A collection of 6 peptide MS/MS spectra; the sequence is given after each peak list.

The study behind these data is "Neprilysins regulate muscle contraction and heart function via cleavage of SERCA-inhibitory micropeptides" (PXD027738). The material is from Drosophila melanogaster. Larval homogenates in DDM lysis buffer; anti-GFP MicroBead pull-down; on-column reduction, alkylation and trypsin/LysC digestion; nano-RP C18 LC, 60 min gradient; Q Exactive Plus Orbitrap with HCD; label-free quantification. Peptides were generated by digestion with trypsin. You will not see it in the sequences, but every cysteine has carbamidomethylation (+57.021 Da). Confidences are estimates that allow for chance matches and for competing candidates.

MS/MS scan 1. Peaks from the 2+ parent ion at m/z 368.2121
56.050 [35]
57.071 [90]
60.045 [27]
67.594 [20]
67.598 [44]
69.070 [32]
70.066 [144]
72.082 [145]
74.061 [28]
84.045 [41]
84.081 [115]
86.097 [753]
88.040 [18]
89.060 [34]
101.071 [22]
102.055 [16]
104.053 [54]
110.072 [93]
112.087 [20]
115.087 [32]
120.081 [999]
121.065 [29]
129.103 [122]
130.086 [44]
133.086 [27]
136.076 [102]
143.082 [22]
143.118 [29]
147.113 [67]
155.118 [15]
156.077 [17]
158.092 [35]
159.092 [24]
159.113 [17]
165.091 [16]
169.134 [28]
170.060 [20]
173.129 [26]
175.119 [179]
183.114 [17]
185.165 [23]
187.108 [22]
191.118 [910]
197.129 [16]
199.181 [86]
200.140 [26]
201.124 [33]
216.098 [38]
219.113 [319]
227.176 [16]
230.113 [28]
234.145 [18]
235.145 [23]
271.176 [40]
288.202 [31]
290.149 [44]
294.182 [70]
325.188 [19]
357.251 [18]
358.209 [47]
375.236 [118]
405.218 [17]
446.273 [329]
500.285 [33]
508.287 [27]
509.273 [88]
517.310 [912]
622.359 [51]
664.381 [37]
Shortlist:
* AFAASLR - secure
Share of listed intensity explained: 71%; Measured neutral mass: 734.410 Da; Residues whose order the peaks leave open: none
What each peak is: [(120.081, "immonium F"), (517.310, "y5"), (191.118, "a2"), (86.097, "immonium L/I"), (446.273, "y4"), (219.113, "b2"), (175.119, "y1"), (375.236, "y3"), (358.209, "y3-NH3"), (290.149, "b3"), (271.176, "y2-NH3"), (664.381, "y6"), (158.092, "y1-NH3"), (201.124, "SL internal"), (500.285, "y5-NH3"), (115.087, "AA-CO internal"), (288.202, "y2"), (230.113, "AAS internal"), (60.045, "immonium S"), (173.129, "SL-CO internal"), (143.082, "AA internal"), (112.087, "immonium R-NH3"), (183.114, "SL-H2O internal")]

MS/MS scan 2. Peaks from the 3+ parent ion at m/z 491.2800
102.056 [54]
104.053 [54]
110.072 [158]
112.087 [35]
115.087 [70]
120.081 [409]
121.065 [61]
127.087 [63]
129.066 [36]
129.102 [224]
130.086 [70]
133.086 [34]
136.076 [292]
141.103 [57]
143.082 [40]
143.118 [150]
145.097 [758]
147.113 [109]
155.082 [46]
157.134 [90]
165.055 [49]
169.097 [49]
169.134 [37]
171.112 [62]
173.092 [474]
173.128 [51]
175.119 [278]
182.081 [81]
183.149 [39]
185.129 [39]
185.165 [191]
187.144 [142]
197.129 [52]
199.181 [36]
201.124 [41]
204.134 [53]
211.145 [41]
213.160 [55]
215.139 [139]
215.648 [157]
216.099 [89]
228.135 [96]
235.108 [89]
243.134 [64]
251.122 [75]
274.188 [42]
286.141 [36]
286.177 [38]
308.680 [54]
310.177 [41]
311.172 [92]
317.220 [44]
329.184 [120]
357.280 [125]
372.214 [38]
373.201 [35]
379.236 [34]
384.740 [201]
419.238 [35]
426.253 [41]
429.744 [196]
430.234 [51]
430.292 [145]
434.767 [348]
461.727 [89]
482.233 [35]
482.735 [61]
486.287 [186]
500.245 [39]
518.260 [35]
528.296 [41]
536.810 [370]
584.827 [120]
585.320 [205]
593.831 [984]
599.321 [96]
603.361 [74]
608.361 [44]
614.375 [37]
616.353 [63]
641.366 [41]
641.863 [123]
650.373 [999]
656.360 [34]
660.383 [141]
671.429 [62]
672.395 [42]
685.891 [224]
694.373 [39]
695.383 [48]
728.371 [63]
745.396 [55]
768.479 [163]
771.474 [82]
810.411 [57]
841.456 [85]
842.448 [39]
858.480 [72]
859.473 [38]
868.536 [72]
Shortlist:
* TAINTILEADVRR - secure
Share of listed intensity explained: 58%; Measured neutral mass: 1470.818 Da; Residues whose order the peaks leave open: A9-D10, V11-R12
What each peak is: [(650.373, "y11 2+"), (593.831, "y10 2+"), (145.097, "a2"), (173.092, "b2"), (536.810, "y9 2+"), (175.119, "y1"), (685.891, "y12 2+"), (585.320, "y10-NH3 2+"), (429.744, "y7 2+"), (486.287, "y8 2+"), (215.648, "y3 2+"), (430.292, "y3"), (187.144, "TI-CO internal"), (215.139, "TI internal"), (641.863, "y11-NH3 2+"), (329.184, "INT internal"), (584.827, "y10-H2O 2+"), (599.321, "y5-NH3"), (228.135, "IN internal"), (311.172, "INT-H2O internal"), (157.134, "AI-CO internal"), (216.099, "NT internal"), (841.456, "y7-NH3"), (858.480, "y7"), (243.134, "LE internal"), (728.371, "y6-NH3"), (616.353, "y5"), (745.396, "y6"), (308.680, "y5 2+"), (102.056, "immonium E"), (197.129, "TI-H2O internal"), (155.082, "b2-H2O"), (641.366, "y11-H2O 2+"), (185.129, "AI internal"), (286.177, "b3"), (286.141, "ADV internal"), (112.087, "immonium R-NH3"), (373.201, "y6 2+")]

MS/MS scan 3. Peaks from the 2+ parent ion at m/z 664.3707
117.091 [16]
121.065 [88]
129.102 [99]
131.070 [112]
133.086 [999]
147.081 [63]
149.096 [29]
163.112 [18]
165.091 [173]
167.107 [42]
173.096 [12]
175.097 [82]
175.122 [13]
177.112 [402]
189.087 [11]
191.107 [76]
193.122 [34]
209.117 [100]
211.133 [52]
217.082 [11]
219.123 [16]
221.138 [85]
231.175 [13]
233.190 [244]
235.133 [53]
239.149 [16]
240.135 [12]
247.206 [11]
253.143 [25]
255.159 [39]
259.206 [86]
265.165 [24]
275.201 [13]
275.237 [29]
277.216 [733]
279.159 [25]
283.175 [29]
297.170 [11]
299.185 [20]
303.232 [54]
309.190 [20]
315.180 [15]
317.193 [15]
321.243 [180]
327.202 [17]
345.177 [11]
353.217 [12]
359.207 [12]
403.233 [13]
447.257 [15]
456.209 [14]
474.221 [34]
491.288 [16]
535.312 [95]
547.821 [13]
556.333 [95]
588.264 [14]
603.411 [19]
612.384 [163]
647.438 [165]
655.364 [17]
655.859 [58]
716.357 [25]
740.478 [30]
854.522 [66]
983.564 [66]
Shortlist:
* SEKENKPVVAAR - probable
Share of listed intensity explained: 13%; Measured neutral mass: 1326.727 Da; Residues whose order the peaks leave open: S1-E2, P7-V9
What each peak is: [(612.384, "y6"), (556.333, "y10 2+"), (854.522, "y8"), (983.564, "y9"), (655.859, "parent-NH3 2+"), (474.221, "b4"), (740.478, "y7"), (716.357, "b6"), (299.185, "y3-H2O"), (655.364, "parent-H2O 2+"), (317.193, "y3"), (456.209, "b4-H2O"), (588.264, "b5"), (175.122, "y1"), (547.821, "y10-NH3 2+"), (217.082, "b2"), (345.177, "b3"), (189.087, "a2")]

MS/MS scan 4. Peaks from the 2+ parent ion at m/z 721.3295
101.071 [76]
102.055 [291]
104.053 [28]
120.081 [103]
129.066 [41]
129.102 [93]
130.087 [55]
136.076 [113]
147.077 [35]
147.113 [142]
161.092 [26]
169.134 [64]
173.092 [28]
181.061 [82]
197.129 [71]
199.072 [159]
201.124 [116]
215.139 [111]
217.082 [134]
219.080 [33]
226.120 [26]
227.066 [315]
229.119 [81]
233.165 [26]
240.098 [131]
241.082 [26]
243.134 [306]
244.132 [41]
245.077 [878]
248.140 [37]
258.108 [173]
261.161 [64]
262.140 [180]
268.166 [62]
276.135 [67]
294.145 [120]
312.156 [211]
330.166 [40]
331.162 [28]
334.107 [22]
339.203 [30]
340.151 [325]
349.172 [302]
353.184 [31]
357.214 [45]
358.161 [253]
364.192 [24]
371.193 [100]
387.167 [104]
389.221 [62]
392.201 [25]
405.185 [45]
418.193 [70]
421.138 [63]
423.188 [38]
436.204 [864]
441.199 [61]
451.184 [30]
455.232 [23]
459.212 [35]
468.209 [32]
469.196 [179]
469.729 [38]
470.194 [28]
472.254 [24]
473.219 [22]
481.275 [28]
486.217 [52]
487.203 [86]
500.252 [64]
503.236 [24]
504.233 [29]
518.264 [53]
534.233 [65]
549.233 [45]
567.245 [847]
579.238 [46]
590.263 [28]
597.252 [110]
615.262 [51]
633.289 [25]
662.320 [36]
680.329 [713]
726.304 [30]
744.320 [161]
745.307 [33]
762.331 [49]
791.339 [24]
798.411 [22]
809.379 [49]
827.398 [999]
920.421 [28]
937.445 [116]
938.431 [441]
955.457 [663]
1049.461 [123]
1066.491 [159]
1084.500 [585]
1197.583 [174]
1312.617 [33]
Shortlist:
* EDLEQFLMSSDK - secure
Share of listed intensity explained: 84%; Measured neutral mass: 1440.644 Da; Residues whose order the peaks leave open: none
What each peak is: [(827.398, "y7"), (245.077, "b2"), (436.204, "y4"), (567.245, "y5"), (680.329, "y6"), (955.457, "y8"), (1084.500, "y9"), (938.431, "y8-NH3"), (340.151, "b3-H2O"), (227.066, "b2-H2O"), (243.134, "LE internal"), (349.172, "y3"), (102.055, "a1"), (358.161, "b3"), (262.140, "y2"), (469.196, "b4-H2O"), (1197.583, "y10"), (258.108, "EQ internal"), (744.320, "b6-H2O"), (1066.491, "y9-H2O"), (147.113, "y1"), (217.082, "a2"), (240.098, "EQ-H2O internal"), (937.445, "y8-H2O"), (201.124, "DL-CO internal"), (215.139, "LE-CO internal"), (597.252, "b5-H2O"), (120.081, "immonium F"), (371.193, "LEQ internal"), (129.102, "y1-H2O"), (487.203, "b4"), (229.119, "DL internal"), (101.071, "immonium Q"), (418.193, "y4-H2O"), (276.135, "QF internal"), (261.161, "FL internal"), (421.138, "MSSD internal"), (389.221, "QFL internal"), (130.087, "y1-NH3"), (518.264, "LEQF internal"), (486.217, "DLEQ internal"), (615.262, "b5"), (762.331, "b6"), (549.233, "y5-H2O"), (244.132, "y2-H2O"), (330.166, "a3"), (248.140, "QF-CO internal"), (662.320, "y6-H2O"), (459.212, "a4"), (745.307, "b6-NH3"), (1312.617, "y11"), (219.080, "MS internal"), (353.184, "LEQ-H2O internal"), (331.162, "y3-H2O"), (104.053, "immonium M"), (233.165, "FL-CO internal"), (392.201, "FLM internal")]

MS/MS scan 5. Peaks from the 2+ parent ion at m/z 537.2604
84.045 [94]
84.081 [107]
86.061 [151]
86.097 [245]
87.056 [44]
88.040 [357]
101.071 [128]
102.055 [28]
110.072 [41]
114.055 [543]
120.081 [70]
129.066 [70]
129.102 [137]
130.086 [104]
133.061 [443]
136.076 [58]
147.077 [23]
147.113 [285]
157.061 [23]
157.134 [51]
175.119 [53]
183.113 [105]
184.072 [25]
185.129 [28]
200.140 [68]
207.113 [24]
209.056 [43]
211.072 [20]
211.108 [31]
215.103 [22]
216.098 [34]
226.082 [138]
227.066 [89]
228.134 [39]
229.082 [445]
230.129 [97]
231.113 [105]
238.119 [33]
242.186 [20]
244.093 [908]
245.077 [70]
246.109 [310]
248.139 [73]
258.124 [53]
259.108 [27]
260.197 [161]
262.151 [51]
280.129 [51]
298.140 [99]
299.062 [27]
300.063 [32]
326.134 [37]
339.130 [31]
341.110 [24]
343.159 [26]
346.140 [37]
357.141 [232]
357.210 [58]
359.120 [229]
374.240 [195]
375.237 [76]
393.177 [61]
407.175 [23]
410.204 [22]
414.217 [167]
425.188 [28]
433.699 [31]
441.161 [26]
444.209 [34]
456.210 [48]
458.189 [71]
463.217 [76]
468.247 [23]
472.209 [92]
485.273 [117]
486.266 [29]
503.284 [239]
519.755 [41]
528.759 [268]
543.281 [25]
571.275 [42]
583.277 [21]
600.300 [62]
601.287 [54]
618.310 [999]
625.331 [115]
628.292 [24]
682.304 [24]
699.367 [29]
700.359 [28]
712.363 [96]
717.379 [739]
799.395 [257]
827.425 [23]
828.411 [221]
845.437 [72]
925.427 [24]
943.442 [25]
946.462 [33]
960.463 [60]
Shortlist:
* [Acetyl]-ADQVDENLK - secure
Share of listed intensity explained: 68%; Measured neutral mass: 1072.506 Da; Residues whose order the peaks leave open: none
What each peak is: [(618.310, "y5"), (244.093, "DQ internal"), (717.379, "y6"), (114.055, "b1"), (229.082, "b2"), (88.040, "immonium D"), (147.113, "y1"), (86.097, "immonium L/I"), (503.284, "y4"), (357.141, "b3"), (359.120, "DEN internal"), (828.411, "y7-NH3"), (374.240, "y3"), (414.217, "y7-H2O 2+"), (260.197, "y2"), (86.061, "a1"), (129.102, "y1-H2O"), (101.071, "immonium Q"), (485.273, "y4-H2O"), (84.081, "immonium K-NH3"), (130.086, "y1-NH3"), (84.045, "immonium E-H2O"), (227.066, "DE-H2O internal"), (845.437, "y7"), (458.189, "DQVD internal"), (245.077, "DE internal"), (200.140, "QV-CO internal"), (600.300, "y5-H2O"), (960.463, "y8"), (357.210, "y3-NH3"), (601.287, "y5-NH3"), (456.210, "b4"), (87.056, "immonium N"), (228.134, "QV internal"), (216.098, "DQ-CO internal"), (339.130, "b3-H2O"), (699.367, "y6-H2O"), (700.359, "y6-NH3"), (102.055, "immonium E"), (343.159, "DQV internal"), (943.442, "y8-NH3"), (341.110, "DEN-H2O internal"), (827.425, "y7-H2O"), (215.103, "VD internal"), (242.186, "y2-H2O"), (211.072, "b2-H2O")]

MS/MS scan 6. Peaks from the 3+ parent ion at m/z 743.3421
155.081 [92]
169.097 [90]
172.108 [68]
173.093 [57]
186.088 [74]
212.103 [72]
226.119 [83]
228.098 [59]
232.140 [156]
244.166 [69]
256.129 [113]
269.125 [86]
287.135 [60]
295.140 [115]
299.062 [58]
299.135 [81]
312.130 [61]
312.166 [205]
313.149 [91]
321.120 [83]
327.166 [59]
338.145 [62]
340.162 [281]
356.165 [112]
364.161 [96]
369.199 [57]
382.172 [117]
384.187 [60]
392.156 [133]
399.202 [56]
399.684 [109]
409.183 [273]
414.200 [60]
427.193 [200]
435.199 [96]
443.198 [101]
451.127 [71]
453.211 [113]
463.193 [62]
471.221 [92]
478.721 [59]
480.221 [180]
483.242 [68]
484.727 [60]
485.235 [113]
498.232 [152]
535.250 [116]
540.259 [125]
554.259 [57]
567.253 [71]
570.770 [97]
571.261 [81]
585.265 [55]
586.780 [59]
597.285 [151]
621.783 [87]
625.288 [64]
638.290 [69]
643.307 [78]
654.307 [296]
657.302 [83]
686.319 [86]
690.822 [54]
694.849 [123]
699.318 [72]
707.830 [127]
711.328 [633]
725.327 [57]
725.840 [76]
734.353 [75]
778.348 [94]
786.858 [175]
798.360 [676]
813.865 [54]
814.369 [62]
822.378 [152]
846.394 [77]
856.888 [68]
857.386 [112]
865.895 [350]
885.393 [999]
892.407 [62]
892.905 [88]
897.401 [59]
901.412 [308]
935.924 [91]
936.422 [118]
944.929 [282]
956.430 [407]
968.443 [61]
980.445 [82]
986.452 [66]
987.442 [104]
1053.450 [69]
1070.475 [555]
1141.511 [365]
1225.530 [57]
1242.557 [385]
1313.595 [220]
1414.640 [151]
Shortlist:
* GGGPASASASATATANASSGGGGGGHGR - secure
Share of listed intensity explained: 82%; Measured neutral mass: 2227.004 Da; Residues whose order the peaks leave open: S10-A11, G27-R28
What each peak is: [(885.393, "y11"), (798.360, "y10"), (711.328, "y9"), (1070.475, "y13"), (956.430, "y12"), (1242.557, "y15"), (1141.511, "y14"), (865.895, "y21 2+"), (901.412, "y22 2+"), (654.307, "y8"), (944.929, "y23 2+"), (340.162, "b5"), (409.183, "b6-H2O"), (1313.595, "y16"), (312.166, "a5"), (427.193, "b6"), (480.221, "b7-H2O"), (786.858, "y19 2+"), (232.140, "y2"), (498.232, "b7"), (822.378, "y20 2+"), (1414.640, "y17"), (597.285, "y7"), (707.830, "y17 2+"), (540.259, "y6"), (936.422, "y23-NH3 2+"), (485.235, "PASASA internal"), (256.129, "PAS internal"), (857.386, "y21-NH3 2+"), (356.165, "y9 2+"), (399.684, "y10 2+"), (443.198, "y11 2+"), (778.348, "y19-NH3 2+"), (155.081, "GP internal"), (313.149, "GPAS internal"), (935.924, "y23-H2O 2+"), (169.097, "PA internal"), (892.905, "y22-NH3 2+"), (621.783, "y15 2+"), (269.125, "b4"), (686.319, "y25 3+"), (226.119, "GPA internal"), (657.302, "y16 2+"), (980.445, "y24 2+"), (571.261, "y14 2+"), (186.088, "AN internal"), (212.103, "GGP internal"), (699.318, "y17-NH3 2+"), (567.253, "b8-H2O"), (1053.450, "y13-NH3"), (638.290, "b9-H2O"), (483.242, "y5"), (856.888, "y21-H2O 2+"), (986.452, "b13"), (892.407, "y22-H2O 2+"), (814.369, "b11"), (968.443, "b13-H2O"), (414.200, "PASAS internal"), (287.135, "TAN internal"), (478.721, "y12 2+"), (897.401, "b12-H2O"), (327.166, "PASA internal"), (1225.530, "y15-NH3"), (725.327, "b10-H2O"), (369.199, "y3"), (173.093, "AT internal"), (399.202, "a6"), (585.265, "b8"), (813.865, "y20-NH3 2+")]